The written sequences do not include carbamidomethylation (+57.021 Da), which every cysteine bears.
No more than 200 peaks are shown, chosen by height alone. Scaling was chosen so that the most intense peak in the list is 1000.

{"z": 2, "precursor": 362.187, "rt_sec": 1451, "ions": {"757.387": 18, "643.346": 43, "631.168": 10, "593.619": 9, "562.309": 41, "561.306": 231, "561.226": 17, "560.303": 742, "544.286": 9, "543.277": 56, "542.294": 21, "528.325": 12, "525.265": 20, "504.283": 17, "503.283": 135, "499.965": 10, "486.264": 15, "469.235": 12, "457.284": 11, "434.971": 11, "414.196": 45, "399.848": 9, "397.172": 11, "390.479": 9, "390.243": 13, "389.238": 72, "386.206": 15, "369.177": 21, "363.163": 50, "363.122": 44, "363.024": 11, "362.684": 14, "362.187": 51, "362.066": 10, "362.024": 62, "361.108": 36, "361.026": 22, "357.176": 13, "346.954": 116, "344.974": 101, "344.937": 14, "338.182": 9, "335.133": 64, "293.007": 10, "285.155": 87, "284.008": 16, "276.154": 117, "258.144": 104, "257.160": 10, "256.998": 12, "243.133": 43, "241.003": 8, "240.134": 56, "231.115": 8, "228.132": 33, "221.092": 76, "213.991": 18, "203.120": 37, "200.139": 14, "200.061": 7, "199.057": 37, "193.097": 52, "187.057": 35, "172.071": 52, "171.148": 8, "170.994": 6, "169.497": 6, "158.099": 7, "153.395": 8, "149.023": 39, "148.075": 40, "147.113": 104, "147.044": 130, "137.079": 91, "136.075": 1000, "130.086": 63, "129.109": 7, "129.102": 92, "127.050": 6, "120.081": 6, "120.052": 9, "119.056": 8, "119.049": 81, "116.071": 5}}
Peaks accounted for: 129.102 y1-H2O | 130.086 y1-NH3 | 136.075 Y immonium | 137.079 Y immonium M+1 | 147.113 y1 | 172.071 int GN | 193.097 a2 | 200.139 int NL-CO | 221.092 b2 | 228.132 int NL | 243.133 int LE | 258.144 y2-H2O | 276.154 y2 | 285.155 int GNL | 335.133 b3 | 357.176 int NLE | 362.187 p 2+ | 389.238 y3 | 390.243 y3 M+1 | 414.196 int GNLE | 503.283 y4 | 504.283 y4 M+1 | 542.294 y5-H2O | 543.277 y5-NH3 | 544.286 y5-NH3 M+1 | 560.303 y5 | 561.306 y5 M+1 | 562.309 y5 M+2
ID: YGNLEK (toss-up, 50%) / YGNIEK (toss-up, 50%)
The sequence fits with Ile and with Leu.
Precursor neutral mass: 722.359 Da

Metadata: The sample is from Homo sapiens. Protein digestion was performed with trypsin. The method of fragmentation was HCD.